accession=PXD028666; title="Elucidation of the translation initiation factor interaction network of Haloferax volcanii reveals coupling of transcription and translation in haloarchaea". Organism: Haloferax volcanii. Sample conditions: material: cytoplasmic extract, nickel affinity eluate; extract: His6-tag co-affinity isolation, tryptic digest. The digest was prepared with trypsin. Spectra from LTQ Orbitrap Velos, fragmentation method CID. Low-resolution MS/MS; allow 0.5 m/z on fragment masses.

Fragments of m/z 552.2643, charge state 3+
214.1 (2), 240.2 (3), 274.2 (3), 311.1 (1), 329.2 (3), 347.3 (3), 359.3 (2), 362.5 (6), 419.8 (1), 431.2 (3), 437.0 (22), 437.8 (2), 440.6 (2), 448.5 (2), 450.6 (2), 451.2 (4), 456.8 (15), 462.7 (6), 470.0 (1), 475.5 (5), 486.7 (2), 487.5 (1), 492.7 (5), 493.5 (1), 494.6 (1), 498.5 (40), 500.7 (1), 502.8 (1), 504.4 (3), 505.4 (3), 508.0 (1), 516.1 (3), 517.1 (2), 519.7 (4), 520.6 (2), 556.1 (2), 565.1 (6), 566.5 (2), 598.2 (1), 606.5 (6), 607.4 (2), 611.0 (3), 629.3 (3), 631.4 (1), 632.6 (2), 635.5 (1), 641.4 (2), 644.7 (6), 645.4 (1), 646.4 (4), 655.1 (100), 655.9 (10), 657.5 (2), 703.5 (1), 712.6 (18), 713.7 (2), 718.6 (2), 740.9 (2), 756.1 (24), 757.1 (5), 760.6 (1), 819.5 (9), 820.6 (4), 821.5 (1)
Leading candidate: GSSDPDSNGDVHKLAR [very strong]
Calculated monoisotopic mass: 1653.7707 Da
Share of listed intensity explained: 56%
Observed mass: 1653.771 Da
What each peak is: 448.5 y8++; 655.1 y12++; 437.0 y12+++; 712.6 y13++; 756.1 y14++; 347.3 b4; 740.9 b15++; 498.5 y14-H2O+++; 329.2 b4-H2O